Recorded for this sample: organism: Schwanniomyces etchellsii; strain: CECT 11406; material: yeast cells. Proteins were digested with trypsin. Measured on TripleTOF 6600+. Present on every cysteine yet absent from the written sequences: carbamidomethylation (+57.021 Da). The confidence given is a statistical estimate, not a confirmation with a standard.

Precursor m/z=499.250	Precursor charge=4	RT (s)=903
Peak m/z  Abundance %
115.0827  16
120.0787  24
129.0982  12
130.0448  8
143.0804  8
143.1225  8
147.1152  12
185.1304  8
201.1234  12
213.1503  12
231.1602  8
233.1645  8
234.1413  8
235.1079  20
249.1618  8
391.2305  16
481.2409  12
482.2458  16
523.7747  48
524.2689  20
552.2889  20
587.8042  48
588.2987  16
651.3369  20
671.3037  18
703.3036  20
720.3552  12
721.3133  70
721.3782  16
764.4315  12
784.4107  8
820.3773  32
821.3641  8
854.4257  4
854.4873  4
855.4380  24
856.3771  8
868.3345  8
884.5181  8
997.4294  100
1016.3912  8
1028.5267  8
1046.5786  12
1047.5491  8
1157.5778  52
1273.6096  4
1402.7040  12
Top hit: KFNDSEVQGDAKHFPFK
Posterior probability: 90%
Elemental formula: C91H132N24O27; Calculated mass: 1992.9694 Da; Cleavages seen: 6 of 16; Order not fixed by the main ion series: K1-S5, G9-F14, P15-F16
Fragment annotation:
- 120.0787: imm(F)
- 147.1152: y1
- 391.2305: y3
- 523.7747: y9++
- 587.8042: y10++
- 703.3036: b6-H2O
- 721.3133: b6
- 820.3773: b7
- 1028.5267: y9-H2O
- 1157.5778: y10-NH3
- 1402.7040: y12